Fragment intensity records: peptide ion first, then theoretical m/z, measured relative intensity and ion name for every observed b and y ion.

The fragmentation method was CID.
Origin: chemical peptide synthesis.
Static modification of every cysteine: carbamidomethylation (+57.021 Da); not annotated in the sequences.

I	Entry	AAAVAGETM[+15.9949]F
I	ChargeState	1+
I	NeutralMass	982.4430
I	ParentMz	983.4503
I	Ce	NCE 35
|| m/z || RA || label ||
|| 313.187 || 0.030 || b4 ||
|| 384.224 || 0.020 || b5 ||
|| 414.169 || 0.150 || y3 ||
|| 441.246 || 0.020 || b6 ||
|| 543.212 || 0.060 || y4 ||
|| 570.288 || 0.220 || b7 ||
|| 600.233 || 0.280 || y5 ||
|| 671.336 || 1.000 || b8 ||
|| 770.339 || 0.290 || y7 ||
|| 818.371 || 0.590 || b9 ||
|| 841.376 || 0.270 || y8 ||
|| 912.413 || 0.030 || y9 ||

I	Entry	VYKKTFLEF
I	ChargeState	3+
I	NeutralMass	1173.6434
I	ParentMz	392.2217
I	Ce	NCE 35
|| m/z || RA || label ||
|| 166.086 || 0.250 || y1 ||
|| 263.139 || 0.060 || b2 ||
|| 295.129 || 0.010 || y2 ||
|| 384.226 || 0.050 || b6^2 ||
|| 440.768 || 0.060 || b7^2 ||
|| 505.289 || 1.000 || b8^2 ||
|| 538.295 || 0.070 || y8^2 ||

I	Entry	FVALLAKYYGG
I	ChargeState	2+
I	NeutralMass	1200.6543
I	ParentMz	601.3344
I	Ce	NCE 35
|| m/z || RA || label ||
|| 247.144 || 0.180 || b2 ||
|| 296.124 || 0.080 || y3 ||
|| 318.181 || 0.260 || b3 ||
|| 386.205 || 0.040 || y7^2 ||
|| 431.265 || 0.250 || b4 ||
|| 442.747 || 0.010 || y8^2 ||
|| 453.776 || 0.020 || b8^2 ||
|| 459.187 || 0.080 || y4 ||
|| 478.266 || 0.050 || y9^2 ||
|| 527.800 || 0.050 || y10^2 ||
|| 535.308 || 0.150 || b9^2 ||
|| 544.349 || 0.620 || b5 ||
|| 563.818 || 0.360 || b10^2 ||
|| 587.282 || 0.440 || y5 ||
|| 615.386 || 0.220 || b6 ||
|| 658.320 || 1.000 || y6 ||
|| 743.481 || 0.080 || b7 ||
|| 771.404 || 0.660 || y7 ||
|| 884.488 || 0.200 || y8 ||
|| 906.545 || 0.260 || b8 ||
|| 955.525 || 0.560 || y9 ||
|| 1069.608 || 0.360 || b9 ||